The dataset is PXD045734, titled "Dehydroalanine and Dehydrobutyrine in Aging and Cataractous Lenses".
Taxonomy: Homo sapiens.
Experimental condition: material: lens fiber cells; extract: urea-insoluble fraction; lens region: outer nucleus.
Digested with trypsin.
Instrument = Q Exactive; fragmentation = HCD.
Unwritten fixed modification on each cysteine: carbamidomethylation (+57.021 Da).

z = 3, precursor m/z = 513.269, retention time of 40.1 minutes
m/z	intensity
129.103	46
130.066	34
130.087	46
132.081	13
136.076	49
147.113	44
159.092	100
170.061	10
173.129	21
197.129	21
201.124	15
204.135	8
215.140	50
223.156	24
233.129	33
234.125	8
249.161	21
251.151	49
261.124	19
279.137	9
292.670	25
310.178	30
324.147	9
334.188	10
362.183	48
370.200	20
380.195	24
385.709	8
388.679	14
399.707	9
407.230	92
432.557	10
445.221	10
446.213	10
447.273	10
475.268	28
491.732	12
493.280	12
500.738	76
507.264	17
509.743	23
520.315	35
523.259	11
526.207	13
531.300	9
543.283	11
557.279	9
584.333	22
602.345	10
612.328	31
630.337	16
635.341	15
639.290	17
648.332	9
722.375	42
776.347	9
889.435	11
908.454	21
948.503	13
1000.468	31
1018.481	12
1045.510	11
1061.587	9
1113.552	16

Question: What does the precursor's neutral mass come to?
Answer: M = (m/z − 1.00728) × 3 = 1536.785 Da.

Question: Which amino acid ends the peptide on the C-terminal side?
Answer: Lysine, symbol K.

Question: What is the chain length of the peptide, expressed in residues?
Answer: Its length is 12 residues.

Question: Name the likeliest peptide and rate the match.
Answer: Q(deam)LHLHWSDLPYK
Probability: 99%
Lower-ranked matches: none

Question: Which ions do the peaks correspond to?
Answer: W immonium = 159.09; y3 = 407.23; b8-H2O++ = 500.74; a2 = 215.14; int(LH) = 251.15; Y immonium = 136.08; b3-H2O = 362.18; y1-H2O = 129.10; y1-NH3 = 130.09; y1 = 147.11; y6 = 722.38; y4 = 520.32; int(PY-CO) = 233.13; b5-H2O = 612.33; b8-H2O = 1000.47; y2 = 310.18; b4-H2O = 475.27; int(LH-CO) = 223.16; b3 = 380.20; b8++ = 509.74; y7 = 908.45; int(PY) = 261.12; parent-H2O+++ = 507.26; b5 = 630.34; b9-H2O = 1113.55; y5 = 635.34; int(HWSD) = 526.21; b4 = 493.28; b8 = 1018.48; y8++ = 523.26; y8 = 1045.51; y10+++ = 432.56; y7-NH3++ = 446.21; a5 = 602.35; int(HW) = 324.15; b6-H2O++ = 399.71; y10++ = 648.33; b9-H2O++ = 557.28